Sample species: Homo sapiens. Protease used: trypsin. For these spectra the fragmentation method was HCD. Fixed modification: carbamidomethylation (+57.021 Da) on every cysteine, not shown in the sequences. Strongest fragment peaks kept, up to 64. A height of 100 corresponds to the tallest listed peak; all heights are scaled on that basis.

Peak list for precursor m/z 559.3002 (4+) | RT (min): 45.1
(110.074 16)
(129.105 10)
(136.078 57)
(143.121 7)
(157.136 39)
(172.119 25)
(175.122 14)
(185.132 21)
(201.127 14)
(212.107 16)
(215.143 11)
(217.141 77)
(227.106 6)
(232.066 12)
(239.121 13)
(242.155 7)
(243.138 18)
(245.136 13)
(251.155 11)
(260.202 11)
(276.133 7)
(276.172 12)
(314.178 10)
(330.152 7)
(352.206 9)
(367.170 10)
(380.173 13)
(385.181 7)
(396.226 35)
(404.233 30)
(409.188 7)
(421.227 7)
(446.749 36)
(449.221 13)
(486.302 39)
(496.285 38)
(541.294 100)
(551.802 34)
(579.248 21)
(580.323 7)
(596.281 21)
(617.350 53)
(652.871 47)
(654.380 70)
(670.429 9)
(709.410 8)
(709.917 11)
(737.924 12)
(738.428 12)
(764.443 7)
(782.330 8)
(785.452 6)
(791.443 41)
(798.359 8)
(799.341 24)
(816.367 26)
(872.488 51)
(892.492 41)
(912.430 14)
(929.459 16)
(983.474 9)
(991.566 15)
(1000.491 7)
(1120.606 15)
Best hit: EKQPNYGLAIEVTHLHQTR
Match probability: 99%
PTMs: none | Precursor error: +5.1 ppm | Matched intensity: 53% | Backbone bonds with an ion: 13 of 18 | Protein: Bone morphogenetic protein 4 (BMP4, P12644) | Location: 227-245 | Organism: Homo sapiens | Neutral mass: 2233.172 Da | Order taken from the database: E1-Y6
Matched peaks: 110.074 -> Imm-H | 136.078 -> Imm-Y | 175.122 -> y1 | 242.155 -> int. GLA | 276.172 -> y2 | 314.178 -> int. AIE | 352.206 -> int. THL | 396.226 -> y6^2+ | 404.233 -> y3 | 446.749 -> y7^2+ | 496.285 -> y8^2+ | 541.294 -> y4 | 551.802 -> y9-H2O^2+ | 617.350 -> y10^2+ | 652.871 -> y11^2+ | 654.380 -> y5 | 709.410 -> y12^2+ | 709.917 -> y12^2+ M+1 | 737.924 -> y13^2+ | 738.428 -> y13^2+ M+1 | 791.443 -> y6 | 892.492 -> y7 | 991.566 -> y8 | 1120.606 -> y9